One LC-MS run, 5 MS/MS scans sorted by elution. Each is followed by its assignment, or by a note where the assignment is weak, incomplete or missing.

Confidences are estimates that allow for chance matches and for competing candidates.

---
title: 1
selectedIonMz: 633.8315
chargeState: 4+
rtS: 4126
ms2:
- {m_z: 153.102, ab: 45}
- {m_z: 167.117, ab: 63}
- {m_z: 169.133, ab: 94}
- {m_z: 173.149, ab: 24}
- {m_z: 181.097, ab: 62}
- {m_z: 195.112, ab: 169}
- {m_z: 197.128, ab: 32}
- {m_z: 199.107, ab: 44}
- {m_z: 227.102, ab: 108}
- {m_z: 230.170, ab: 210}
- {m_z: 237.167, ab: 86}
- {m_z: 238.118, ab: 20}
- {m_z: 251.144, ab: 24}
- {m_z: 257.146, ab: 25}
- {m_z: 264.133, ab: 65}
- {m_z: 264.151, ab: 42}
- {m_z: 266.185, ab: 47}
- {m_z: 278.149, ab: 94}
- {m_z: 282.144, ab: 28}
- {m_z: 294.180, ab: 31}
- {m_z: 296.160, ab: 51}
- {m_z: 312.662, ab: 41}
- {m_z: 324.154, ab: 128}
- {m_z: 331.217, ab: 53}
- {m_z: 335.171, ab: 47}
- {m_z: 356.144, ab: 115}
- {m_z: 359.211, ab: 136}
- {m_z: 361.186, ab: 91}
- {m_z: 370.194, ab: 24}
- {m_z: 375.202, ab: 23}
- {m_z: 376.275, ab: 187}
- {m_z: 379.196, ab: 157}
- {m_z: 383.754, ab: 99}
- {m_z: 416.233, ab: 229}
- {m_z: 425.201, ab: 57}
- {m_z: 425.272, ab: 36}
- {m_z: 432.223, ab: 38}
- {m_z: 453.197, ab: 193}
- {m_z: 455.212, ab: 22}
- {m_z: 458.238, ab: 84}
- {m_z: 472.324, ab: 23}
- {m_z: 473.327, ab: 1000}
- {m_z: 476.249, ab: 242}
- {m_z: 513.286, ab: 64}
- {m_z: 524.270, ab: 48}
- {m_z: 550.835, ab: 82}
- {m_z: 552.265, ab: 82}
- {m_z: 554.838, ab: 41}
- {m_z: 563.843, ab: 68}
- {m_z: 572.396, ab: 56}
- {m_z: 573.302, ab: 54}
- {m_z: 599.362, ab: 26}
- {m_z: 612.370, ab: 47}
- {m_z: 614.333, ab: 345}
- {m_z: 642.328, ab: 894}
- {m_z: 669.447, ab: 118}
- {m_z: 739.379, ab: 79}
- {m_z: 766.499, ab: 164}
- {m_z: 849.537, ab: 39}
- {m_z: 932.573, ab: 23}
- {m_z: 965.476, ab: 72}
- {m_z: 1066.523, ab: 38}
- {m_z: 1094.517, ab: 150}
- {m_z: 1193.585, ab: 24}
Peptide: (tmt)-EGPEPPEEVPPPTT(ph)PPVPK(tmt) [98%]
Matched intensity: 78%
Backbone bonds with an ion: 13 of 18
Species: Homo sapiens
Observed mass: 2531.297 Da
Peaks accounted for: [(376.275, "y1"), (473.327, "y2"), (237.167, "y2^2"), (572.396, "y3"), (669.447, "y4"), (766.499, "y5"), (383.754, "y5^2"), (359.211, "b1"), (416.233, "b2"), (513.286, "b3"), (642.328, "b4"), (739.379, "b5"), (965.476, "b7"), (1094.517, "b8"), (1193.585, "b9"), (849.537, "y6-H3PO4"), (425.272, "y6-H3PO4^2"), (331.217, "a1"), (614.333, "a4"), (1066.523, "a8"), (167.117, "internal PP-CO"), (169.133, "internal VP-CO"), (181.097, "internal PT-H2O"), (195.112, "internal PP"), (197.128, "internal VP"), (199.107, "internal PT"), (227.102, "internal PE"), (278.149, "internal PPT-H2O"), (294.180, "internal VPP"), (296.160, "internal PPT"), (324.154, "internal PEP"), (356.144, "internal PEE"), (453.197, "internal EPPE"), (455.212, "internal PEEV"), (552.265, "internal PPEEV"), (230.170, "tag ion")]

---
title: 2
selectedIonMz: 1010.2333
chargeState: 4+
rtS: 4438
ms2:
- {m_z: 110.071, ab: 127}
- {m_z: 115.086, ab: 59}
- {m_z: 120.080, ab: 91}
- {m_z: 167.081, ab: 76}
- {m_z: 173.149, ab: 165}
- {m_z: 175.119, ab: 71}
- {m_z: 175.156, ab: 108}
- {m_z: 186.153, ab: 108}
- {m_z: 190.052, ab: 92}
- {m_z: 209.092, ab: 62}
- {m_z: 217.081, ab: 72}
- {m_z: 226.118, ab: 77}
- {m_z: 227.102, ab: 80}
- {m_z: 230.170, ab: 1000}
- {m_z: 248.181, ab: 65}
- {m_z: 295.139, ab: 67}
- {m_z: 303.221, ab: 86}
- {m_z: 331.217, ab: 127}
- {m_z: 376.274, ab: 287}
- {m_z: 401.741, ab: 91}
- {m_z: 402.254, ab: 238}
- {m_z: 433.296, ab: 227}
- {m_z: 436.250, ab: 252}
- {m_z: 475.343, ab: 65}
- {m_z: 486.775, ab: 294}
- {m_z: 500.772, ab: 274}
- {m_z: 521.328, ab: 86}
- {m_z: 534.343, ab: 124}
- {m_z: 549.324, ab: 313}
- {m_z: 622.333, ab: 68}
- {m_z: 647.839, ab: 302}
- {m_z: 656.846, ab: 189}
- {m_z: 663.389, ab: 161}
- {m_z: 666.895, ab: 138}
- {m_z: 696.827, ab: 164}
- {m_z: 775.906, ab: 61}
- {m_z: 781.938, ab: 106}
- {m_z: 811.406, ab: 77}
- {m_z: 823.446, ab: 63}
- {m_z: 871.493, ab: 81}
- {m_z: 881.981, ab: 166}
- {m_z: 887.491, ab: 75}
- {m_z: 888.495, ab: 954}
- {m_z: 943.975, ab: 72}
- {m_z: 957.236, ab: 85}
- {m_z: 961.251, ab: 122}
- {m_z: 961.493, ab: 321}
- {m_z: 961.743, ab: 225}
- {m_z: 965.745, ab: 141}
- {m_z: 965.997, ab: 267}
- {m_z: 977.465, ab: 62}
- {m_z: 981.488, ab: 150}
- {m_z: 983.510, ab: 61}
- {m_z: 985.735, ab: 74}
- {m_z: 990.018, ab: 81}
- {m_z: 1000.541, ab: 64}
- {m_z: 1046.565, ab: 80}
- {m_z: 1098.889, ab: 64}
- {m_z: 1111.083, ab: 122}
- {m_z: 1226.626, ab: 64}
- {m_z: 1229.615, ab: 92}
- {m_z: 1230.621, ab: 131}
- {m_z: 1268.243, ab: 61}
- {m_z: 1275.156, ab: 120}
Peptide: (tmt)-TAFPRS(ph)EPQS(ph)PTEELSEAETESK(tmt)PQTEGK(tmt) [90%]; else (tmt)-TAFPRS(ph)EPQSPT(ph)EELSEAETESK(tmt)PQTEGK(tmt) [5%]
Matched intensity: 56%
Backbone bonds with an ion: 14 of 28
Species: Homo sapiens
Observed mass: 4036.904 Da
Peaks accounted for for the first candidate: [(376.274, "y1"), (433.296, "y2"), (663.389, "y4"), (888.495, "y6"), (666.895, "y8^2"), (781.938, "y10^2"), (881.981, "y12^2"), (990.018, "y14^2"), (1046.565, "y15^2"), (1111.083, "y16^2"), (331.217, "b1"), (402.254, "b2"), (549.324, "b3"), (401.741, "b5^2"), (871.493, "b6-H3PO4"), (436.250, "b6-H3PO4^2"), (1000.541, "b7-H3PO4"), (500.772, "b7-H3PO4^2"), (696.827, "b10-H3PO4^2"), (303.221, "a1"), (521.328, "a3"), (985.735, "parent-H3PO4^4"), (209.092, "internal EP-H2O"), (217.081, "internal SE"), (226.118, "internal PQ"), (227.102, "internal EP"), (120.080, "immonium F"), (230.170, "tag ion")]

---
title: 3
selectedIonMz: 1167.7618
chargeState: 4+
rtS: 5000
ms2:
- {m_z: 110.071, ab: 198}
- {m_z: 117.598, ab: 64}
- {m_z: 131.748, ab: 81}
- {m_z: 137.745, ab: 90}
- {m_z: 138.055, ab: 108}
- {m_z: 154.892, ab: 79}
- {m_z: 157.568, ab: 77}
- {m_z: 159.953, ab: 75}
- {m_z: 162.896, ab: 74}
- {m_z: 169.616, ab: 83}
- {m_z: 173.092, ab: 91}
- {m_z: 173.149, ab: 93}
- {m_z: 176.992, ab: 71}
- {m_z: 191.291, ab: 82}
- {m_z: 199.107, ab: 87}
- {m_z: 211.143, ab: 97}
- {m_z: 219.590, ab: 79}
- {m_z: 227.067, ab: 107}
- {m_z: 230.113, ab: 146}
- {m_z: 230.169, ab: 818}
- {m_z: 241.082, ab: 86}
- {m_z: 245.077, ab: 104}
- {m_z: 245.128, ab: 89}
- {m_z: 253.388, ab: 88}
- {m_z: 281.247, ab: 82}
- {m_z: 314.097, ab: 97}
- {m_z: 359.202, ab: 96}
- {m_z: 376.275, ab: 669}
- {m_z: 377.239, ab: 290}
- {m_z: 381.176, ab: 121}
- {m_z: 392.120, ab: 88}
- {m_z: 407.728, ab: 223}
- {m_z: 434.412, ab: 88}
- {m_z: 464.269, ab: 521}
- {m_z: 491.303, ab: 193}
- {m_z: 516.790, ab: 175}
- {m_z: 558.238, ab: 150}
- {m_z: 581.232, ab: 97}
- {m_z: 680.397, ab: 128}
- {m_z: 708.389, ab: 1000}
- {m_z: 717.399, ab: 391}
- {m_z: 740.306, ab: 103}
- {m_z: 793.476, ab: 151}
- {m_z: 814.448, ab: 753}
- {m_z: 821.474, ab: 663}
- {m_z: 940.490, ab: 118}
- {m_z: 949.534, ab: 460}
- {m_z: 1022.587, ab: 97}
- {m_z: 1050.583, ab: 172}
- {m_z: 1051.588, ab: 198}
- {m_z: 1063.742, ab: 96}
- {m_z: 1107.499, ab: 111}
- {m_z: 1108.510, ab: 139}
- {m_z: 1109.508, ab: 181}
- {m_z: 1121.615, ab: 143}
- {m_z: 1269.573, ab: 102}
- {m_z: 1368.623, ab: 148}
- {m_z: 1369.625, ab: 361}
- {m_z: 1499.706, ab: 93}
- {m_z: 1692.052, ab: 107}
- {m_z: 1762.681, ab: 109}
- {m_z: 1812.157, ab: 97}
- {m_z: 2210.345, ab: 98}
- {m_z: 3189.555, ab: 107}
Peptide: (tmt)-FSPFLQTAEDNT(ph)QDEVAGAPADHHGPSDEEQGS(ph)PPEDK(tmt) [45%]; else (tmt)-FSPFLQTAEDNTQDEVAGAPADHHGPS(ph)DEEQGS(ph)PPEDK(tmt) [40%]
Species: Homo sapiens
Observed mass: 4667.018 Da
Peaks accounted for for the first candidate: [(376.275, "y1"), (491.303, "y2"), (717.399, "y4"), (359.202, "y4^2"), (814.448, "y5"), (407.728, "y5^2"), (377.239, "b1"), (464.269, "b2"), (708.389, "b4"), (821.474, "b5"), (949.534, "b6"), (1050.583, "b7"), (1121.615, "b8"), (940.490, "y7-H3PO4"), (680.397, "a4"), (793.476, "a5"), (1022.587, "a7"), (173.092, "internal TA"), (227.067, "internal ED-H2O"), (230.113, "internal QT"), (245.077, "internal ED"), (245.128, "internal PF"), (558.238, "internal PADHH"), (110.071, "immonium H"), (230.169, "tag ion"), (1051.588, "b7 isotope")]

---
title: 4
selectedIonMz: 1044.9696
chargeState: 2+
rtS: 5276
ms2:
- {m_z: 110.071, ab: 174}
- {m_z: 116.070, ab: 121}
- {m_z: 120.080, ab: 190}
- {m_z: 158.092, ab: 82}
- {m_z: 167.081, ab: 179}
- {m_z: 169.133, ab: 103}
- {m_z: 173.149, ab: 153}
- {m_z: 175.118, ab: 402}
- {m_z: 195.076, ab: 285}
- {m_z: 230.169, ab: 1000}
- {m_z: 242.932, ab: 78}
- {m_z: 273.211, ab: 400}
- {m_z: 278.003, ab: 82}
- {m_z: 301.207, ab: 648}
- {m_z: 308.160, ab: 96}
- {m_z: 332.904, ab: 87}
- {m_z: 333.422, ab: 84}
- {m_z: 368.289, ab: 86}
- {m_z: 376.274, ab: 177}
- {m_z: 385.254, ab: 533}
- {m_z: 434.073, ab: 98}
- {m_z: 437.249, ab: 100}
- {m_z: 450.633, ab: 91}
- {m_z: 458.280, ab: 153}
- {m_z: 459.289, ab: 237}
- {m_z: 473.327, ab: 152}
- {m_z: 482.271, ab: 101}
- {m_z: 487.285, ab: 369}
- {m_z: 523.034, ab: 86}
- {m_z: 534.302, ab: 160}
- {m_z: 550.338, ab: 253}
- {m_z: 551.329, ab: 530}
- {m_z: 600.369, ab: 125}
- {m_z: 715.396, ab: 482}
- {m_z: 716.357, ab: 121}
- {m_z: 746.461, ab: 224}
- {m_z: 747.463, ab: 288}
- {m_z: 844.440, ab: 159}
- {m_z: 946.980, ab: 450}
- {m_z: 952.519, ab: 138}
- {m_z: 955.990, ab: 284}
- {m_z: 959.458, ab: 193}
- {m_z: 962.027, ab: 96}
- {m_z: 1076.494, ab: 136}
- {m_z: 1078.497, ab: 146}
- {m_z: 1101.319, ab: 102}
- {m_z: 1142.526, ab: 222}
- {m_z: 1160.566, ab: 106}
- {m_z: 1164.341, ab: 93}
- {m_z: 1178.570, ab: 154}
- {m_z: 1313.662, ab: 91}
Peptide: (tmt)-AWLDEDSNLS(ph)PS(ph)PLR [60%]; else (tmt)-AWLDEDS(ph)NLSPS(ph)PLR [35%]
Species: Homo sapiens
Observed mass: 2087.925 Da
Peaks accounted for for the first candidate: [(175.118, "y1"), (385.254, "y3"), (301.207, "b1"), (487.285, "b2"), (600.369, "b3"), (715.396, "b4"), (844.440, "b5"), (959.458, "b6"), (158.092, "y1-NH3"), (551.329, "y5-H3PO4"), (1142.526, "b8-H2O"), (273.211, "a1"), (459.289, "a2"), (230.169, "tag ion")]

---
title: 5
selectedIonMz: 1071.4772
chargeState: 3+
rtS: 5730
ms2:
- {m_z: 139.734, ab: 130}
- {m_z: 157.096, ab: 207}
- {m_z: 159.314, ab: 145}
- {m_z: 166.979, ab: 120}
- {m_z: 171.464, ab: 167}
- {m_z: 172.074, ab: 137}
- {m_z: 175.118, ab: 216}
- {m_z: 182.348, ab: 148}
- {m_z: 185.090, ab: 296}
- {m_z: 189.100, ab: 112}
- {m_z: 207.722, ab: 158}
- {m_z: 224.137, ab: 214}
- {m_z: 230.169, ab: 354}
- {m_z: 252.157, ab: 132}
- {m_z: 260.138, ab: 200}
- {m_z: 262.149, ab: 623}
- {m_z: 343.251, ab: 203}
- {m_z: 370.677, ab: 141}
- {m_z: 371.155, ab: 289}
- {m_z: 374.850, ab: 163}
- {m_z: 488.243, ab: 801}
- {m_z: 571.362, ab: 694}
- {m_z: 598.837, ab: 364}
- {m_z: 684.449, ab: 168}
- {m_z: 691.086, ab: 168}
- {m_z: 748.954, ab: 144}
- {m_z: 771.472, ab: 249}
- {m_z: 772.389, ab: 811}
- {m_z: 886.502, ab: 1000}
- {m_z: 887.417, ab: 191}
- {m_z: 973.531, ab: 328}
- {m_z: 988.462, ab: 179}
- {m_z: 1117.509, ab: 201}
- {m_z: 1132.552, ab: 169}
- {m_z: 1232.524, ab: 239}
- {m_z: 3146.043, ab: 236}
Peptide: (tmt)-LLDLSDSTS(ph)VASFPS(ph)ADETDGNLPESR [25%]; else (tmt)-LLDLSDST(ph)SVASFPS(ph)ADETDGNLPESR [20%]; else (tmt)-LLDLSDSTS(ph)VAS(ph)FPSADETDGNLPESR [15%]; else (tmt)-LLDLSDST(ph)SVAS(ph)FPSADETDGNLPESR [15%]
Observed mass: 3211.410 Da
Peaks accounted for for the first candidate: [(175.118, "y1"), (262.149, "y2"), (488.243, "y4"), (772.389, "y7"), (887.417, "y8"), (988.462, "y9"), (1117.509, "y10"), (1232.524, "y11"), (343.251, "b1"), (571.362, "b3"), (684.449, "b4"), (771.472, "b5"), (886.502, "b6"), (973.531, "b7"), (230.169, "tag ion")]

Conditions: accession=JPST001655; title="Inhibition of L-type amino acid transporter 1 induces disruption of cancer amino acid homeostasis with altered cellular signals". Species: Homo sapiens. Conditions of this sample: material: biliary tract cancer cells; strain: KKU-100; time: 15 min; extract: Fe(III)-IMAC phosphopeptide enrichment. Cleavage enzyme: trypsin. Which instrument? Q Exactive.